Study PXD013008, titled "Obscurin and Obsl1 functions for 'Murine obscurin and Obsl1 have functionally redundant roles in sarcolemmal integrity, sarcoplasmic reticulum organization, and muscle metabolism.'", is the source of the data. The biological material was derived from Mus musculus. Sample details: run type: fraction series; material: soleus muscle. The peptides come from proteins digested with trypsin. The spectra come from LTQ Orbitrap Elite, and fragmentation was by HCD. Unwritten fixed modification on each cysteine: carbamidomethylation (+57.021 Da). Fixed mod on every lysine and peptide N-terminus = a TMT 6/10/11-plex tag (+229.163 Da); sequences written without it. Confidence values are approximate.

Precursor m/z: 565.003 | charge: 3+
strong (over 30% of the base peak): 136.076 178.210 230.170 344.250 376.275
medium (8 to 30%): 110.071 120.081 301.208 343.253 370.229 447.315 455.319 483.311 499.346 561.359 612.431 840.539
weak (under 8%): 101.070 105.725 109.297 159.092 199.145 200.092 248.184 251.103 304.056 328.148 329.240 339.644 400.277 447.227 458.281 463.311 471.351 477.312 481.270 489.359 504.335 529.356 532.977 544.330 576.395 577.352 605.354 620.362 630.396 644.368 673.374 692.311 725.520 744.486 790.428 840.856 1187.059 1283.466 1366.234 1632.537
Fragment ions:
376.275,y1 +K
447.315,y2 +A
561.359,y3 +N
343.253,b1 +I
400.277,b2 +G
499.346,b3 +V
612.431,b4 +L
725.520,b5 +L
840.539,b6 +D
544.330,y3-NH3
673.374,y4-NH3
471.351,a3
136.076,immonium Y
230.170,intact tag
Sequences that fit:
#1 IGVLLDYENAK [99%]
Modifications: only the fixed ones
Formula: C72[13C]8H131N15[15N]2O22
Explained intensity: 40%
Bond coverage: 9 of 10
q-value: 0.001
Protein match: Fibronectin type III and SPRY domain-containing protein 2 (Fsd2, Q8BZ52)
Protein positions: 656-666
Taxon: Mus musculus
Measured neutral mass: 1691.987 Da
Stretches of unproven order: Y7-E8